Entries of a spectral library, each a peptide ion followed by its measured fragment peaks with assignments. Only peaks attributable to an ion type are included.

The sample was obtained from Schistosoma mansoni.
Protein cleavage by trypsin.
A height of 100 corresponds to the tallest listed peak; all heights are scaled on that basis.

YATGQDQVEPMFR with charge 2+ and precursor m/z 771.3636
120.081 = 5.7 imm. F, 136.076 = 49.1 imm. Y, 159.077 = 5.7 internal TG, 175.119 = 22.1 y1, 186.087 = 4.2 internal GQ,
207.113 = 25.0 a2, 235.108 = 16.3 b2, 244.094 = 6.9 internal QD, 287.136 = 6.2 internal TGQ, 550.281 = 100.0 y4,
661.309 = 5.4 y5-H2O, 679.329 = 41.2 y5, 778.390 = 42.0 y6, 889.424 = 5.2 y7-NH3, 906.452 = 31.1 y7,
1021.474 = 52.6 y8, 1149.534 = 9.7 y9, 1206.556 = 23.8 y10, 1307.600 = 7.0 y11
Match confidence: highly likely, 90%